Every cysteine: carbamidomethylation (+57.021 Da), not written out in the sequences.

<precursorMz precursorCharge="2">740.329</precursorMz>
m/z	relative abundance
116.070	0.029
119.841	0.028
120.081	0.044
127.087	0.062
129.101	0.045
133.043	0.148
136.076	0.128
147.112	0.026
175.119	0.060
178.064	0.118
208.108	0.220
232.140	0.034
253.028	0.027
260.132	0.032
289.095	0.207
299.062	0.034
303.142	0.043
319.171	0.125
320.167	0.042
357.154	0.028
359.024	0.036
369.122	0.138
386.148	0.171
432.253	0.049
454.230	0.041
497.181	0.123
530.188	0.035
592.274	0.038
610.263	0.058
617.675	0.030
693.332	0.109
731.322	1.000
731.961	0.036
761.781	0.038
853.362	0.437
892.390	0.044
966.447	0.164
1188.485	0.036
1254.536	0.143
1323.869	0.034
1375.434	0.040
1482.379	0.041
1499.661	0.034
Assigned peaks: 731.32 [precursor-H2O(2+)]; 853.36 [y7]; 208.11 [b2-H2O]; 289.10 [CQ internal]; 386.15 [b3]; 966.45 [y8]; 133.04 [imm. C(cam)]; 1254.54 [y10]; 369.12 [b3-NH3]; 319.17 [y3]; 497.18 [b4-NH3]; 693.33 [y6]; 175.12 [y1]; 610.26 [b5-NH3]; 432.25 [y4]; 232.14 [y2]
ID: QPCQICTCLSGR [99%]
Modifications: only the fixed ones
Formula: C57H98N20O20S3
Theoretical neutral mass: 1478.6428 Da
Share of listed intensity explained: 73%
Taxon: Homo sapiens
Observed mass: 1478.643 Da

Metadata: This one is from Homo sapiens. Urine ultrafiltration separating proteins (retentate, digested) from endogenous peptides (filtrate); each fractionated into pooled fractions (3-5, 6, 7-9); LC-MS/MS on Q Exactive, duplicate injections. Sample conditions: material: urine; clinical group: healthy; extract: protein fraction (ultrafiltration retentate, digested); fraction: fraction 3-5; method: LC-MS/MS, Q Exactive. Fragmentation = HCD.